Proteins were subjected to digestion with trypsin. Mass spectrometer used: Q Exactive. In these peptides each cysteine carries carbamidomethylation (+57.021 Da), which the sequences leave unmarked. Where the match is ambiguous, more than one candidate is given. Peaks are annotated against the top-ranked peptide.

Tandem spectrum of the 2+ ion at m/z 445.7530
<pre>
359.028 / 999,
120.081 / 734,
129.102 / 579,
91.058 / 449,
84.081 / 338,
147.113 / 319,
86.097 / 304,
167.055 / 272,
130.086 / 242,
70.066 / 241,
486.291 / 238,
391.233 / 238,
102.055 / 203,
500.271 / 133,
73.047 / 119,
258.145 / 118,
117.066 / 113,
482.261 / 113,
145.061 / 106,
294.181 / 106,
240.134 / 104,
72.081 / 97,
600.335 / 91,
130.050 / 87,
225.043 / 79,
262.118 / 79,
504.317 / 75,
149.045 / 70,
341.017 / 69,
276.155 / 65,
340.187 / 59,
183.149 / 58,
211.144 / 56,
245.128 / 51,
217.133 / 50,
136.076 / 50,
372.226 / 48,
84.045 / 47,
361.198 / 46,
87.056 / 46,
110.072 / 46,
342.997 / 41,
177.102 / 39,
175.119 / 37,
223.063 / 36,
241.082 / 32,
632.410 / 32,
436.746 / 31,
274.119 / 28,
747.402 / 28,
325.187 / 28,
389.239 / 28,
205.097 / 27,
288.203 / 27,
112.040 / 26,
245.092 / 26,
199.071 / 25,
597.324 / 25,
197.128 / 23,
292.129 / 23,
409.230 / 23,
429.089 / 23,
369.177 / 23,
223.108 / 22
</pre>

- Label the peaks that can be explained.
  120.081 -> imm F | 129.102 -> y1-H2O | 84.081 -> imm K-NH3 | 147.113 -> y1 | 86.097 -> imm L/I | 130.086 -> y1-NH3 | 70.066 -> imm P | 391.233 -> y3 | 102.055 -> a1 | 500.271 -> b4 | 482.261 -> b4-H2O | 294.181 -> y2 | 130.050 -> b1 | 504.317 -> y4 | 372.226 -> y6-H2O^2 | 84.045 -> imm E-H2O | 241.082 -> b2-H2O | 632.410 -> y5 | 436.746 -> parent-H2O^2 | 597.324 -> b5 | 369.177 -> b3-H2O

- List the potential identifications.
  [+42.0106]-SEKLPFK
Probability: 99%

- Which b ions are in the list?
  b1, b4 and b5.

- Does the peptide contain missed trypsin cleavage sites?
  Uncut after K3; total 1.

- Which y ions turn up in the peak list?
  y1, y2, y3, y4 and y5.